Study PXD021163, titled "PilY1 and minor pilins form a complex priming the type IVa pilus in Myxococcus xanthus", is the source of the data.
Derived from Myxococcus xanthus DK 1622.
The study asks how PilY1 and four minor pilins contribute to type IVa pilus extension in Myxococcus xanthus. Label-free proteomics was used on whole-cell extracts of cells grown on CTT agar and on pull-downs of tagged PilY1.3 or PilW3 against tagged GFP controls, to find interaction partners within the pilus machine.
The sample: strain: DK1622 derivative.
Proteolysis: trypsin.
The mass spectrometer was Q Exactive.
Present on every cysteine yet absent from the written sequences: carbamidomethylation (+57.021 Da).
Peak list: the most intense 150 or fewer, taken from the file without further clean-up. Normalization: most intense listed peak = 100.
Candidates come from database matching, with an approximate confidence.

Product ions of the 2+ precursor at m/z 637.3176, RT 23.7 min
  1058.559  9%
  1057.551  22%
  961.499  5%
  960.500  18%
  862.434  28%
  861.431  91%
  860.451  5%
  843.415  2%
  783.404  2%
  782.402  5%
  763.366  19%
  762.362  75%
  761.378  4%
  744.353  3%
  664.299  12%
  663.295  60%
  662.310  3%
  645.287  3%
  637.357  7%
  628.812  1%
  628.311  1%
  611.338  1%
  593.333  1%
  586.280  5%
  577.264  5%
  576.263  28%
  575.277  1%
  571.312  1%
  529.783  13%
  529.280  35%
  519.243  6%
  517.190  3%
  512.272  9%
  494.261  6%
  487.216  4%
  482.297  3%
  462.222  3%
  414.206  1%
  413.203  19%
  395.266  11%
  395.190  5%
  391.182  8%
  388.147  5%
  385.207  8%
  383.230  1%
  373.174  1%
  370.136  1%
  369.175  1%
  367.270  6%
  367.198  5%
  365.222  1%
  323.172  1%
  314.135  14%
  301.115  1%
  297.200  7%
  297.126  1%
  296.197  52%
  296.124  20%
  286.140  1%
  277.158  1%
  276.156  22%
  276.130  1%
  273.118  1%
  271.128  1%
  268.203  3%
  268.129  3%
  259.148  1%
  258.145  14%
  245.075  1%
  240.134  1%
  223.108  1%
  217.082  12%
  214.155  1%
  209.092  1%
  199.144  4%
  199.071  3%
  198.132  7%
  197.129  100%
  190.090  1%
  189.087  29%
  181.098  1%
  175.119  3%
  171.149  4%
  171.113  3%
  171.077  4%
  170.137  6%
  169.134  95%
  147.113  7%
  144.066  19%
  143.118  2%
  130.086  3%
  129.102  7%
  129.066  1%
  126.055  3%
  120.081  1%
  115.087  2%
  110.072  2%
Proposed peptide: DTPVVVSGGAN(deam)EK [firm, 99%]
Modifications: deamidation on N11
Chemical formula: C53H88N14O22
Source protein: Matrix-associated zinc metalloprotease FibA (fibA, Q1CZD2)
Protein positions: 533-545
Species: Myxococcus xanthus
Measured neutral mass: 1272.621 Da
Residues the ladder does not order: D1-T2
Identified fragments:
m/z 197.129: int PV
m/z 169.134: int PV-28
m/z 861.431: y(9)
m/z 762.362: y(8)
m/z 663.295: y(7)
m/z 296.197: int PVV
m/z 529.280: y(11)^2+
m/z 189.087: a(2)
m/z 576.263: y(6)
m/z 862.434: y(9) isotope
m/z 1057.551: y(11)
m/z 276.156: y(2)
m/z 296.124: b(3)-18
m/z 763.366: y(8) isotope
m/z 413.203: b(4)
m/z 960.500: y(10)
m/z 258.145: y(2)-18
m/z 314.135: b(3)
m/z 529.783: y(11)^2+ isotope
m/z 217.082: b(2)
m/z 664.299: y(7) isotope
m/z 395.266: int PVVV
m/z 512.272: b(5)
m/z 1058.559: y(11) isotope
m/z 385.207: a(4)
m/z 391.182: y(3)
m/z 297.200: int PVV isotope
m/z 129.102: y(1)-18
m/z 147.113: y(1)
m/z 198.132: int PV isotope
m/z 519.243: y(5)
m/z 494.261: b(5)-18
m/z 170.137: int PV-28 isotope
m/z 961.499: y(10) isotope
m/z 577.264: y(6) isotope
m/z 395.190: b(4)-18
m/z 199.144: int VV
m/z 171.149: int VV-28
m/z 482.297: int PVVVS
m/z 130.086: y(1)-17
m/z 462.222: y(4)
m/z 645.287: y(7)-18
m/z 744.353: y(8)-18
m/z 199.071: b(2)-18
m/z 843.415: y(9)-18
m/z 277.158: y(2) isotope
m/z 414.206: b(4) isotope
m/z 628.812: prec-18^2+ isotope
m/z 301.115: int GGAN(deam)
m/z 297.126: b(3)-18 isotope
m/z 129.066: int GA
m/z 611.338: b(6)
m/z 245.075: int N(deam)E
m/z 628.311: prec-18^2+
m/z 259.148: y(2)-18 isotope
m/z 373.174: y(3)-18
m/z 273.118: int SGGA
m/z 190.090: a(2) isotope
m/z 593.333: b(6)-18
m/z 286.140: a(3)